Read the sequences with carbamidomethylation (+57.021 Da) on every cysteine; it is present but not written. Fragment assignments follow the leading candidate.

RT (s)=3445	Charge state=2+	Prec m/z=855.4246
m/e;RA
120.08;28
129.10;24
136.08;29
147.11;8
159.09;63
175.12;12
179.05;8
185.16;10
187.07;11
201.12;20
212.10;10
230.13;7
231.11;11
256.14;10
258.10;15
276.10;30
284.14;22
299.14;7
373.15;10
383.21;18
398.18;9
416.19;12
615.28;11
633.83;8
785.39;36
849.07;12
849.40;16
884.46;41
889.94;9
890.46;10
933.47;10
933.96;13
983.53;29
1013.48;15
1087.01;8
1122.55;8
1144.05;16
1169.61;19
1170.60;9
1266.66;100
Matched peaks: 136.08 -> imm. Y; 159.09 -> imm. W; 175.12 -> y1; 187.07 -> b2; 256.14 -> int. WP-CO; 258.10 -> b3; 284.14 -> int. WP; 383.21 -> int. PWV; 615.28 -> y5; 633.83 -> y11++; 785.39 -> y7; 884.46 -> y8; 983.53 -> y9; 1169.61 -> y10; 1266.66 -> y11
Ranking: {"EGAWPWVVGLYYGGR": 0.99}
Mods: none | Chemical formula: C83H112N20O20 | Calculated mass: 1708.8362 Da | Precursor mass error: -0.9 ppm | Intensity explained: 57% | Backbone bonds with an ion: 9 of 14 | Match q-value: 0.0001 | Source protein: Enteropeptidase (TMPRSS15, P98073) | Protein positions: 793-807 | Species: Homo sapiens | Measured neutral mass: 1708.835 Da | Order not shown by the fragments: E1-G2, G9-L10, Y11-G14

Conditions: Peptides were produced with trypsin as the protease.